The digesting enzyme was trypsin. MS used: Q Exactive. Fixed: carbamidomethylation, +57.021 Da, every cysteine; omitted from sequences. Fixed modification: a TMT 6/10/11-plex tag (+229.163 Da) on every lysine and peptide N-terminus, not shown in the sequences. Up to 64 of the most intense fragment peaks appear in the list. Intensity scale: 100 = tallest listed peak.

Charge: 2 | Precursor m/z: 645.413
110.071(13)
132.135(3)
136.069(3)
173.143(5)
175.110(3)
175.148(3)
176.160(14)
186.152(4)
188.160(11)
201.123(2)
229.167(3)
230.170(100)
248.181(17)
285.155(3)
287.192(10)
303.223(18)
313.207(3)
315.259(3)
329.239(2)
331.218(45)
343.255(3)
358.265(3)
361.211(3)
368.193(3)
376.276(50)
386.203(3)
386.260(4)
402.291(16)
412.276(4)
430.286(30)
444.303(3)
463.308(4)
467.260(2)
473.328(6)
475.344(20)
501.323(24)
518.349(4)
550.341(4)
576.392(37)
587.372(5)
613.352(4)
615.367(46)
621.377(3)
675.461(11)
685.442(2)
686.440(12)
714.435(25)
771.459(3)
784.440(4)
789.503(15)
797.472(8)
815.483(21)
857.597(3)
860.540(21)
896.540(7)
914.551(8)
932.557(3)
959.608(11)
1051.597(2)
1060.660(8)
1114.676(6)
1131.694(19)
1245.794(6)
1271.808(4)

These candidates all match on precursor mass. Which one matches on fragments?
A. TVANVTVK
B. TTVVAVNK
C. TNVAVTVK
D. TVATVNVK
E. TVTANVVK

Answer: A (TVANVTVK). b and y ions matched: 14 for A, 4 for B, 10 for C, 10 for D and 8 for E.

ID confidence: 99%
Labelled peaks:
int. VT: 201.123
cleaved tag: 230.170
int. VAN: 285.155
a1: 303.223
b1: 331.218
y1-H2O: 358.265
y1: 376.276
int. ANVT: 386.203
a2: 402.291
b2-H2O: 412.276
b2: 430.286
a3: 473.328
y2: 475.344
b3: 501.323
y3: 576.392
a4: 587.372
b4: 615.367
y4: 675.461
a5: 686.440
b5: 714.435
y5: 789.503
b6-H2O: 797.472
b6: 815.483
y6: 860.540
b7-H2O: 896.540
b7: 914.551
y7: 959.608